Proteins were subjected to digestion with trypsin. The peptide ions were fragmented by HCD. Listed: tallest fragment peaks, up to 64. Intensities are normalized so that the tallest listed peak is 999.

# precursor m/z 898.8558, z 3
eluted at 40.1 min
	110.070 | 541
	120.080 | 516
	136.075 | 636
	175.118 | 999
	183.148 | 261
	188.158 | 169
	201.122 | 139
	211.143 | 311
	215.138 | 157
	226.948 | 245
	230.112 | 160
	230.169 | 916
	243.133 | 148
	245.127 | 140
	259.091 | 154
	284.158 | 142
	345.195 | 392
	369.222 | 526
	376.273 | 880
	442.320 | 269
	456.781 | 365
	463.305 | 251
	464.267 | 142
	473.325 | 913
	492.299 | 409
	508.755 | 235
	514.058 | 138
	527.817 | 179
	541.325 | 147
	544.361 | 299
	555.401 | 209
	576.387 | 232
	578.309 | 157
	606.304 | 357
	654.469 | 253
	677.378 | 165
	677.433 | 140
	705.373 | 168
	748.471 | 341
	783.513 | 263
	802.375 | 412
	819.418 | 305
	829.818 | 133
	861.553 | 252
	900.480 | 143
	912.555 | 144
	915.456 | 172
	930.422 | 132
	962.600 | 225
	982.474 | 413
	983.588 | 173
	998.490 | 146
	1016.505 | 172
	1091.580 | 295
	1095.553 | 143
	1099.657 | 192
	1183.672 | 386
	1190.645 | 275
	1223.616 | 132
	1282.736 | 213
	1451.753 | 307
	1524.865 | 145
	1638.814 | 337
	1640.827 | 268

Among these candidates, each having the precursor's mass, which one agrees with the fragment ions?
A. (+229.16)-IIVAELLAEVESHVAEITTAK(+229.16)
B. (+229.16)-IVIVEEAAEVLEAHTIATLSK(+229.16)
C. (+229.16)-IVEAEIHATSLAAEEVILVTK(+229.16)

B - (+229.16)-IVIVEEAAEVLEAHTIATLSK(+229.16). Matched b and y fragment ions: 2 for A, 17 for B and 3 for C.

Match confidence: very high
Ions assigned: 110.070 is immonium H, 230.169 is intact tag, 376.273 is y1, 442.320 is b2, 463.305 is y2, 541.325 is y8-H2O 2+, 555.401 is b3, 576.387 is y3, 654.469 is b4, 677.433 is y4, 748.471 is y5, 783.513 is b5, 861.553 is y6, 912.555 is b6, 962.600 is y7, 983.588 is b7, 1099.657 is y8, 1183.672 is b9, 1282.736 is b10, 1524.865 is b12